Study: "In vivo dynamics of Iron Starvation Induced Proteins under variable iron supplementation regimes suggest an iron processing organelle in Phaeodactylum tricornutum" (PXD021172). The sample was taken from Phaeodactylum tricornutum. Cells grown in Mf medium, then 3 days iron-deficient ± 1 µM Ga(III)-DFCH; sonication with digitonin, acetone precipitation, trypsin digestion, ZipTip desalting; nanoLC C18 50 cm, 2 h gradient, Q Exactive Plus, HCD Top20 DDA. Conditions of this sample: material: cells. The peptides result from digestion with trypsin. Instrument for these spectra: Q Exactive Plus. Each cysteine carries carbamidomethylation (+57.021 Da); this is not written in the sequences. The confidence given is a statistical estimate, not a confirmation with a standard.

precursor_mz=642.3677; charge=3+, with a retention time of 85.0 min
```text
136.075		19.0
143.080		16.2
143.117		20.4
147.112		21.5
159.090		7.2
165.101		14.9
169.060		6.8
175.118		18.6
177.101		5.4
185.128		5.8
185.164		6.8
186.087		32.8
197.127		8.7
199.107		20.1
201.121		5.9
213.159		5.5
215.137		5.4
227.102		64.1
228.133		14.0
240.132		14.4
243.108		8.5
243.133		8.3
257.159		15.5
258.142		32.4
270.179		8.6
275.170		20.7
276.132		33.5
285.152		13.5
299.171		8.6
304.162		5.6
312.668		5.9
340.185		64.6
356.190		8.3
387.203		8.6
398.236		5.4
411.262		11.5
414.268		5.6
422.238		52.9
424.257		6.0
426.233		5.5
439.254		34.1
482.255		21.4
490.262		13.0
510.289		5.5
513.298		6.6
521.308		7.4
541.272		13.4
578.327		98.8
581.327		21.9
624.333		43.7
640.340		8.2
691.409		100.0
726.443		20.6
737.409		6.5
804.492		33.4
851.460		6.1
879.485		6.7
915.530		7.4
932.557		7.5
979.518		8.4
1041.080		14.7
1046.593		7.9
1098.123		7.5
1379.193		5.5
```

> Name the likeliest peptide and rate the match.
AAPELVGQLNQILGVFQK (confident)

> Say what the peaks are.
y6 691.41, y5 578.33, int PEL 340.19, int PE 227.10, y3 422.24, int PELVGQ 624.33, int PELV 439.25, int FQ 276.13, y7 804.49, int GQ 186.09, y2-NH3 258.14, b6 581.33, y1 147.11, b5 482.26, y2 275.17, int PE-CO 199.11, b2 143.08, y2-H2O 257.16, b3 240.13, int LN 228.13, int VGQ 285.15, int LVG 270.18, int GQL 299.17, int NQ 243.11, int QLN 356.19, int EL 243.13, y9 1046.59, y8 932.56, y4 521.31, y8-NH3 915.53, int LV-CO 185.16, b9 879.49, int GVF 304.16, int LV 213.16, int EL-CO 215.14, int LVGQ 398.24